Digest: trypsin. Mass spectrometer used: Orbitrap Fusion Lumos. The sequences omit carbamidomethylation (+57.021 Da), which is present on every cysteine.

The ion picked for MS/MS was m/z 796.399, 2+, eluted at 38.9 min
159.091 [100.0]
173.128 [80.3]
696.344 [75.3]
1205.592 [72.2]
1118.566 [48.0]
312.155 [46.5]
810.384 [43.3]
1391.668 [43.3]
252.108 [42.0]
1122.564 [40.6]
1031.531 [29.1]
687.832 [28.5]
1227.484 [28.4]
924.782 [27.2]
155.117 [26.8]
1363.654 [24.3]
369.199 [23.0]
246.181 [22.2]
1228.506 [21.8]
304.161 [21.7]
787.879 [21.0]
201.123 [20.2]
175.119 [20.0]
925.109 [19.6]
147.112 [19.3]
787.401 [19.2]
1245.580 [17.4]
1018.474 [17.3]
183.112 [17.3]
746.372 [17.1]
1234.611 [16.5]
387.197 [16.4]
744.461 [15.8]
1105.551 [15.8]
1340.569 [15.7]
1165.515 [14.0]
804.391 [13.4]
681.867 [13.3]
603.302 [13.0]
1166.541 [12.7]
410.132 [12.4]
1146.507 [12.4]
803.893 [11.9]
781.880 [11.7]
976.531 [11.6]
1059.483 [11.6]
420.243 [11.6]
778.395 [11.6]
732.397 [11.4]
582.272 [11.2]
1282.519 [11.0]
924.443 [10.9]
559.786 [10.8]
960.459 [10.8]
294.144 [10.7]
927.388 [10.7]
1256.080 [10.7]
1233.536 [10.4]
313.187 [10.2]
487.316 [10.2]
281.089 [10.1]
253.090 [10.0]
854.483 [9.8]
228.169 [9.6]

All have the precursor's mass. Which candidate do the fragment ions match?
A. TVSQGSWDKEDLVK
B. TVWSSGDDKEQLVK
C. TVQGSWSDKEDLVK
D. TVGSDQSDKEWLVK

Candidate B, TVWSSGDDKEQLVK. The b and y ion matches total 6 for A, 14 for B, 6 for C and 6 for D.

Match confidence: firm
Fragment ions:
147.112	y_1
159.091	immonium W
173.128	a_2
183.112	b_2-H2O
201.123	b_2
228.169	y_2-H2O
246.181	y_2
387.197	b_3
487.316	y_4
559.786	y_10++
603.302	y_11++
687.832	y_12-NH3++
696.344	y_12++
744.461	y_6
787.401	precursor-H2O++
787.879	precursor-NH3++
1031.531	y_9
1118.566	y_10
1205.592	y_11
1233.536	b_11
1391.668	y_12